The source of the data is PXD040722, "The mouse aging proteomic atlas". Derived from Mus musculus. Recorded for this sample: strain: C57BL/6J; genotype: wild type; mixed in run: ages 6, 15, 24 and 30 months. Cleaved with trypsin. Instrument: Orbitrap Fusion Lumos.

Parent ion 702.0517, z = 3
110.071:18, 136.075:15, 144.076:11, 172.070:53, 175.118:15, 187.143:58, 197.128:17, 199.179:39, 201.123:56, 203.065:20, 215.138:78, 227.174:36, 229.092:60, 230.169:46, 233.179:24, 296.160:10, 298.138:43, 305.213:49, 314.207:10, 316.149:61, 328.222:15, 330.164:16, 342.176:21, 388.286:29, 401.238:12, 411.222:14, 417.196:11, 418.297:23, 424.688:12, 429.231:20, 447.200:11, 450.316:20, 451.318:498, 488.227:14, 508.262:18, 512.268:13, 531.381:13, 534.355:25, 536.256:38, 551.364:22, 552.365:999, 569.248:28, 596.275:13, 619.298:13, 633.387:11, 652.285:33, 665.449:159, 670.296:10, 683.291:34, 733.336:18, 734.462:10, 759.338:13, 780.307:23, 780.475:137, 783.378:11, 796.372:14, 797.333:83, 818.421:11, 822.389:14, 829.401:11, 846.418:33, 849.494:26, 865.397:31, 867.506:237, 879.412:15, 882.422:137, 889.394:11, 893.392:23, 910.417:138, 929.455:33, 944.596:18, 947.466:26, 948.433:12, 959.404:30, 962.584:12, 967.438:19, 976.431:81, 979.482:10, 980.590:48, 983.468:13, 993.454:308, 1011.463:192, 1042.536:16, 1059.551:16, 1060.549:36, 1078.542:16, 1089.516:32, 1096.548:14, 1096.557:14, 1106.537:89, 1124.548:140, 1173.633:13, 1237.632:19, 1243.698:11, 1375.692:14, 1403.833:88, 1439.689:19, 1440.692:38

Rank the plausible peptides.
NGGLGHM[Oxidation]NITLLSDITK[TMTpro]
Assignment confidence: 98%

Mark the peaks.
110.071 immonium H; 144.076 a2; 172.070 b2; 187.143 internal IT-CO; 197.128 internal IT-H2O; 199.179 internal LL-CO; 201.123 internal LS; 203.065 internal SD; 215.138 internal IT; 227.174 internal LL; 229.092 b3; 298.138 internal LSD-H2O; 305.213 intact tag; 314.207 internal LLS; 316.149 internal LSD; 328.222 internal ITL; 330.164 internal DIT; 342.176 b4; 417.196 internal SDIT; 429.231 internal LLSD; 447.200 b9-NH3^2; 451.318 y1; 508.262 a6; 534.355 y2-H2O; 536.256 b6; 552.365 y2; 665.449 y3; 683.291 b7; 733.336 b8-CH4SO; 780.307 b8-NH3; 780.475 y4; 797.333 b8; 846.418 b9-CH4SO; 849.494 y5-H2O; 867.506 y5; 882.422 a9; 893.392 b9-NH3; 910.417 b9; 947.466 b10-CH4SO; 962.584 y6-H2O; 980.590 y6; 983.468 a10; 993.454 b10-H2O; 1011.463 b10; 1060.549 b11-CH4SO; 1096.557 a11; 1106.537 b11-H2O; 1124.548 b11; 1173.633 b12-CH4SO; 1237.632 b12; 1375.692 b14-CH4SO; 1403.833 y10-H2O; 1439.689 b14

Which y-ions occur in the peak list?
y1, y2, y3, y4, y5 and y6.

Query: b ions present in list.
b2, b3, b4, b6, b7, b8, b9, b10, b11, b12 and b14.

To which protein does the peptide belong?
Thioredoxin-dependent peroxide reductase, mitochondrial (Prdx3, P20108), residues 151 to 167; it is shared, with other genes numbering 1.

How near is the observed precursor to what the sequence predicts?
The error is +0.7 ppm relative to the theoretical m/z of 702.0512.